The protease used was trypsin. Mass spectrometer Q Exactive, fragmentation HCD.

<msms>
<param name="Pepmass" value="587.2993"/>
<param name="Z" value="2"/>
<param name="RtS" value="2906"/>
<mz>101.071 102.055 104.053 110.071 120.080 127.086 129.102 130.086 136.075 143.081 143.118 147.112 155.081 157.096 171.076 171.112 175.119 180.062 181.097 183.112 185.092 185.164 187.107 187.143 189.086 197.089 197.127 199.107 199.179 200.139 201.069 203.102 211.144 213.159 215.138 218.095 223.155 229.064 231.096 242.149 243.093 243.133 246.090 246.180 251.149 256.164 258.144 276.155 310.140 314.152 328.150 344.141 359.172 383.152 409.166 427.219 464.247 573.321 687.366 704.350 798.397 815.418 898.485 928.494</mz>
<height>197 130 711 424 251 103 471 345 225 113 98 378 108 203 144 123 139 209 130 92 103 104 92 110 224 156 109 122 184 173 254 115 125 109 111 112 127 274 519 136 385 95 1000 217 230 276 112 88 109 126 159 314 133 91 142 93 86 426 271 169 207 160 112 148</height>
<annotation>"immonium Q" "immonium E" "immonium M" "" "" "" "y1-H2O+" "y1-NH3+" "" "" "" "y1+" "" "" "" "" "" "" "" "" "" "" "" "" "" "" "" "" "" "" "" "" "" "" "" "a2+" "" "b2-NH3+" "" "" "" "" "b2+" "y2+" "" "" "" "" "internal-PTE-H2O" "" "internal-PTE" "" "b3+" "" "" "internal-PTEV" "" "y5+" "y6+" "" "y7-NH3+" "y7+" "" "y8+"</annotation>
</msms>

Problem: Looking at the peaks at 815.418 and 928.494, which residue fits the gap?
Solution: Taking the difference yields 113.076, in agreement with leucine or isoleucine (L/I), residue mass 113.084.

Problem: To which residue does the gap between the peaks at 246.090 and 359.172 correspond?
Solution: Observed 113.082, residue mass 113.084, matched to leucine or isoleucine (L/I).

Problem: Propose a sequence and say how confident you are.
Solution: MNIQNPTEVK
Probability correct: 99%

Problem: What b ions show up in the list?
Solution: b2 and b3.

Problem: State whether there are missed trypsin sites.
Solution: No.